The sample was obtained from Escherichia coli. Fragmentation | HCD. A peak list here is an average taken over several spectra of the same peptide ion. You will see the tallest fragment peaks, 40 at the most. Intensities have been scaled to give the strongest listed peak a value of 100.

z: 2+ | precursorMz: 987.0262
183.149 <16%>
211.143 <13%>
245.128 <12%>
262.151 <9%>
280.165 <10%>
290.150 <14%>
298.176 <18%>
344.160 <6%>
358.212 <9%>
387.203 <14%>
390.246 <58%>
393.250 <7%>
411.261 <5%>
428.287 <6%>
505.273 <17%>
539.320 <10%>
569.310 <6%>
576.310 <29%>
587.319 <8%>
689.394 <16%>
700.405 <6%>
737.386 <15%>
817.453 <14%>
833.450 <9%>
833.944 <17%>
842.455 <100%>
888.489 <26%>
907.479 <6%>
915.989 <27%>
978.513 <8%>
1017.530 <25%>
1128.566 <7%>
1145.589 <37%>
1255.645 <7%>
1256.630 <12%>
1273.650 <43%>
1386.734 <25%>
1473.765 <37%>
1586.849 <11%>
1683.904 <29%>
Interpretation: AAFPLSLQQEAQIADSRK (confidence 99%)
Modified residues: none
Molecular formula: C86H141N25O28
Theoretical neutral mass: 1972.0378 Da
Share of listed intensity explained: 96%
Backbone bonds with an ion: 14 of 17
Peak assignments: y3+ +SRK 390.246, y4+ +D 505.273, y5+ +A 576.310, y6+ +I 689.394, y7+ +Q 817.453, y8+ +A 888.489, y9+ +E 1017.530, y10+ +Q 1145.589, y11+ +Q 1273.650, y12+ +L 1386.734, y13+ +S 1473.765, y13++ 737.386, y14+ +L 1586.849, y15+ +P 1683.904, y15++ 842.455, y16++ +F 915.989, b3+ +AAF 290.150, b4+ +P 387.203, b6+ +LS 587.319, b7+ +L 700.405, y10-NH3+ 1128.566, y11-H2O+ 1255.645, y11-NH3+ 1256.630, y15-H2O++ 833.450, y15-NH3++ 833.944, y16-NH3++ 907.479, b6-H2O+ 569.310, prec-NH3++ 978.513, int PL-CO 183.149, int PL 211.143, int FP 245.128, int PLS-H2O 280.165, int PLS 298.176, int FPL 358.212, int PLSL 411.261, int PLSLQ 539.320